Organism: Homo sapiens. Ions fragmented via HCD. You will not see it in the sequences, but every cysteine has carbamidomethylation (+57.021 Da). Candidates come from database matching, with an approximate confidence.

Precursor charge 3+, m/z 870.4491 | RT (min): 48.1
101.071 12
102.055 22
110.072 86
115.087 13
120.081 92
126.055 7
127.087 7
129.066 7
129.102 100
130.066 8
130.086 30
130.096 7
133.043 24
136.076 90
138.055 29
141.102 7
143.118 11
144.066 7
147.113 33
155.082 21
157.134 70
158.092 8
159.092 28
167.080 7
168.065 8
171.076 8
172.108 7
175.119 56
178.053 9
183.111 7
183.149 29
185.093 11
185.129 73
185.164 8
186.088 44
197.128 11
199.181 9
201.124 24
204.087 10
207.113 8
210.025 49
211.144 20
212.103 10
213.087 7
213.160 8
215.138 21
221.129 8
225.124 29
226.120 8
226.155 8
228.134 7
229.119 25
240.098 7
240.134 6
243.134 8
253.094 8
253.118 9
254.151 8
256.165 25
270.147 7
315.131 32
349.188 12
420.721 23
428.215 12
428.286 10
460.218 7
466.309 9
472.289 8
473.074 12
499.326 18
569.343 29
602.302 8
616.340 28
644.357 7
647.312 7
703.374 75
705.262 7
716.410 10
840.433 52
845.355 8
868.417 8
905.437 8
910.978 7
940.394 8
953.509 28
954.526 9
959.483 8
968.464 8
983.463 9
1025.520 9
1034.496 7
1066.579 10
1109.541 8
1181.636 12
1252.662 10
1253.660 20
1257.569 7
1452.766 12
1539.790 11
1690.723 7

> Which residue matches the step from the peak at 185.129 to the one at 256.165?
For a gap of 71.036, the match is alanine (A), with residue mass 71.037.

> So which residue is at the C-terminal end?
R (arginine).

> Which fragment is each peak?
175.119: y1 +R; 472.289: y4 +PSL; 616.340: y6 +SG; 703.374: y7 +S; 840.433: y8 +H; 420.721: y8^2+; 953.509: y9 +L; 1181.636: y11 +DL; 1252.662: y12 +A; 1452.766: y14 +TV; 910.978: y18^2+; 185.129: b2 +AI; 256.165: b3 +A; 158.092: y1-17; 228.134: y4-17^2+; 959.483: y19-18^2+; 157.134: a2; 110.072: immonium H; 120.081: immonium F

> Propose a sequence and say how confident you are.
{"AIATGFLDSGHSTVADLLHSSGPSLR": "almost certain"}

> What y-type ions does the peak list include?
y1, y4, y6, y7, y8, y9, y11, y12, y14 and y18.